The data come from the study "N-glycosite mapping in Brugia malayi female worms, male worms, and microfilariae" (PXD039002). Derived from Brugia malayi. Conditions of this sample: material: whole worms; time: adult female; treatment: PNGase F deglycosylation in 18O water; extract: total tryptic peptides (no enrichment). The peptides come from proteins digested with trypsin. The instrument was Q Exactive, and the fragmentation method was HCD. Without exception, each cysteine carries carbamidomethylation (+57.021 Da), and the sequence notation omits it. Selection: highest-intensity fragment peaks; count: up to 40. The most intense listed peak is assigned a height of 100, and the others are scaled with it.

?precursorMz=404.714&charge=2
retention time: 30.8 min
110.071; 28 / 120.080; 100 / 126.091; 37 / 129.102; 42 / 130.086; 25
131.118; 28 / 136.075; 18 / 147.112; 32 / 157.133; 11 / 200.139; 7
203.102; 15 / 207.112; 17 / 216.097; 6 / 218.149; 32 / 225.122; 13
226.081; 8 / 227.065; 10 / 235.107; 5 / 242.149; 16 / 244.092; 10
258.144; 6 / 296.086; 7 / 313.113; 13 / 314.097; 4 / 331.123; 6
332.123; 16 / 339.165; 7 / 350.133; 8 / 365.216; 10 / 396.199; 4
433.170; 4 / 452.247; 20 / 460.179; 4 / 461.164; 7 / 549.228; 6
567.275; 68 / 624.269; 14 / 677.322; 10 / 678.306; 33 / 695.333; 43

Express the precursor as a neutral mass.
(m/z − 1.00728) × 2 = 807.413 Da.

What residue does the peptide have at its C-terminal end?
Lysine, K.

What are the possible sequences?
{"IQDSFAK": 0.99}

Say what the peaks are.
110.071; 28 none / 120.080; 100 immonium F / 126.091; 37 none / 129.102; 42 y1-H2O / 130.086; 25 y1-NH3
131.118; 28 none / 136.075; 18 none / 147.112; 32 y1 / 157.133; 11 none / 200.139; 7 y2-H2O
203.102; 15 none / 207.112; 17 int SF-CO / 216.097; 6 int QD-CO / 218.149; 32 y2 / 225.122; 13 b2-NH3
226.081; 8 none / 227.065; 10 none / 235.107; 5 int SF / 242.149; 16 b2 / 244.092; 10 int QD
258.144; 6 none / 296.086; 7 none / 313.113; 13 int QDS-H2O / 314.097; 4 none / 331.123; 6 int QDS
332.123; 16 int DSF-H2O / 339.165; 7 b3-H2O / 350.133; 8 int DSF / 365.216; 10 y3 / 396.199; 4 prec-NH3^2+
433.170; 4 none / 452.247; 20 y4 / 460.179; 4 none / 461.164; 7 none / 549.228; 6 none
567.275; 68 y5 / 624.269; 14 none / 677.322; 10 y6-H2O / 678.306; 33 y6-NH3 / 695.333; 43 y6

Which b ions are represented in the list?
b2.

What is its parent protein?
Bm10813 (Bm1_45620, A0A8L7SLY9), residues 276 to 282 (other genes whose proteins hold it: 1).

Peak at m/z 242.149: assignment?
The ion at m/z 242.149 is b2, corresponding to the first 2 residues (IQ), charge 1+.